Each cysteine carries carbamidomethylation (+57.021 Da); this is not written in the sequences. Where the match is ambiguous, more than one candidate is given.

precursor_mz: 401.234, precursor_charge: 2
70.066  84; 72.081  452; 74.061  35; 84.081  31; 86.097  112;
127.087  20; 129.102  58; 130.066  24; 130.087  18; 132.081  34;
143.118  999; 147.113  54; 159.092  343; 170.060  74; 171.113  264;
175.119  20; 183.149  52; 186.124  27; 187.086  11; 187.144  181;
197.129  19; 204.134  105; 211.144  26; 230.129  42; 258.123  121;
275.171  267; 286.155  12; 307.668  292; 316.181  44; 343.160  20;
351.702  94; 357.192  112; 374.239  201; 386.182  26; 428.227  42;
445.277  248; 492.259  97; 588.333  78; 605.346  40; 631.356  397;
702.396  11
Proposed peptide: AVWAVAGK [secure]
Chemical formula: C38H60N10O9 | Calculated mass: 800.4545 Da | Bond coverage: 6 of 7 | Precursor neutral mass: 800.453 Da
Ion assignments: 143.12 a2, 72.08 immonium V, 631.36 y6, 159.09 immonium W, 307.67 y6-17^2, 275.17 y3, 171.11 b2, 445.28 y5, 374.24 y4, 258.12 internal WA, 357.19 b3, 204.13 y2, 129.10 y1-18, 147.11 y1, 316.18 y6^2, 230.13 internal WA-28, 428.23 b4, 84.08 immonium K-17, 186.12 y2-18, 130.09 y1-17, 286.16 internal VW

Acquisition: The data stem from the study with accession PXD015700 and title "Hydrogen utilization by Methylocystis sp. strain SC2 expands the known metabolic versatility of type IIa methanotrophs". Species of origin: Methylocystis hydrogenophila. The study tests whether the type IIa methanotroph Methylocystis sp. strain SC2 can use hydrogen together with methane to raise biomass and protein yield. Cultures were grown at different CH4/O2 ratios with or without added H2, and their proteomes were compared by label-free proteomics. Recorded for this sample: strain: SC2; material: cells. Proteins were subjected to digestion with trypsin. Instrument: Q Exactive.